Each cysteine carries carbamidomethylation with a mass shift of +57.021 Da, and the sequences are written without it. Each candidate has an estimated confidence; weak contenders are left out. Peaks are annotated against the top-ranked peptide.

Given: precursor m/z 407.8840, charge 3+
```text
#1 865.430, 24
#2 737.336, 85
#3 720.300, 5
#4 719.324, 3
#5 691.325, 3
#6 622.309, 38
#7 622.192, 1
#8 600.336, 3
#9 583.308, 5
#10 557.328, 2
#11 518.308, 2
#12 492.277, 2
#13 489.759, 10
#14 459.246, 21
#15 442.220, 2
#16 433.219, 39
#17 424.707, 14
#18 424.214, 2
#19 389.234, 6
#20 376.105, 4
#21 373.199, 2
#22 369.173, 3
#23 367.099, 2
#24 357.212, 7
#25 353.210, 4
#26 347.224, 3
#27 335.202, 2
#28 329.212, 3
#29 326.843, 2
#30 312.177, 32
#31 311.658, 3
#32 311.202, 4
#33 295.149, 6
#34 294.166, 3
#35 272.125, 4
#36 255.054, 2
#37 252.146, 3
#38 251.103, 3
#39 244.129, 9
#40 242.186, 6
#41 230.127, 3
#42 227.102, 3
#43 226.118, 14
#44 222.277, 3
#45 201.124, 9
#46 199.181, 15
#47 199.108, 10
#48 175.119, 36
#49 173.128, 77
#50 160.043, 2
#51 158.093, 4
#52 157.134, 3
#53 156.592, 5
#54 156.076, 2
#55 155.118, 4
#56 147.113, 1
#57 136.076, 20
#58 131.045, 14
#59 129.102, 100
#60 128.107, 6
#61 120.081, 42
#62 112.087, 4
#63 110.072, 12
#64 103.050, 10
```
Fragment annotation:
ion	m/z
y1	175.119
y2	312.177
y2^2	156.592
y3	459.246
y3^2	230.127
y4	622.309
y4^2	311.658
y5	737.336
y5^2	369.173
y6	865.430
y6^2	433.219
y7^2	489.759
y7^3	326.843
b1	131.045
b2	244.129
b3	357.212
b5	600.336
y1-17	158.093
y2-18	294.166
y2-17	295.149
y3-17	442.220
y5-18	719.324
y6-18^2	424.214
y6-17^2	424.707
b2-18	226.118
b5-17	583.308
b6-18^2	373.199
a1	103.050
IK internal	242.186
H immonium	110.072
R-17 immonium	112.087
F immonium	120.081
Y immonium	136.076
Hits:
  [Carbamyl]-SIIKDYFHR - 99%
Modifications: carbamylation on the N-terminus | Precursor error: -0.0 ppm | Explained intensity: 63% | Protein match: Glycine amidinotransferase, mitochondrial (GATM, P50440) | Protein positions: 198-206 | Organism: Homo sapiens | Observed mass: 1220.630 Da | Stretches of unproven order: none

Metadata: Biological source: Homo sapiens. Conditions of this sample: material: liver tissue; method: LC-MS/MS, Q Exactive HF. Cleavage enzyme: trypsin. The method of fragmentation was HCD.